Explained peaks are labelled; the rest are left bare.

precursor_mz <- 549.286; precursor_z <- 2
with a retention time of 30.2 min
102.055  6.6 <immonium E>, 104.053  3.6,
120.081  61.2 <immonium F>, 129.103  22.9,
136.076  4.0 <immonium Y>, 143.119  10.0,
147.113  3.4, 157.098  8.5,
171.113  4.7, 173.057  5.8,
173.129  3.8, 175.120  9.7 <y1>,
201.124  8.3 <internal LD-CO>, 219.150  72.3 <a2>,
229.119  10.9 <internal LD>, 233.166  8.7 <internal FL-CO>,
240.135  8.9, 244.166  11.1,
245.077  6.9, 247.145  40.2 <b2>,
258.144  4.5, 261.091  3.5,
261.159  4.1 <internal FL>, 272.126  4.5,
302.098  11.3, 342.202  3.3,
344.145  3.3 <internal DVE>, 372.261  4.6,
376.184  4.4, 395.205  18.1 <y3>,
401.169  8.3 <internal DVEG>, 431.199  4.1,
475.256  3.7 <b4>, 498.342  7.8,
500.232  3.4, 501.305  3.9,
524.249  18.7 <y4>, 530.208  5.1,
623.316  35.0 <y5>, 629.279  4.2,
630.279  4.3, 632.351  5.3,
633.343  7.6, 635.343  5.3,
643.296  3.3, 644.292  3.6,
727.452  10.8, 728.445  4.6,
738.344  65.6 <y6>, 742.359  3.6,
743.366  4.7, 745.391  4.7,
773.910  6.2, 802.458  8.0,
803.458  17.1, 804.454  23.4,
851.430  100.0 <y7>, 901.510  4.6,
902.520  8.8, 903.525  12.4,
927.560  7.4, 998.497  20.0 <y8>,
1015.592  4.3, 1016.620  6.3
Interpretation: VFLDVEGYR 99%
Modified residues: none
Explained intensity: 62%
Bond coverage: 7 of 8
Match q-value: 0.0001

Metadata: Taxon: Desulfofundulus sp. TPOSR. Experimental condition: strain: TPOSR (DSM 110707); genome: GCF_011393055.1; material: cells; treatment: lactate (20 mM) as electron donor; time: mid-exponential phase. The digestion used trypsin. Fragmentation was carried out by HCD, with Orbitrap Exploris 480 as the instrument.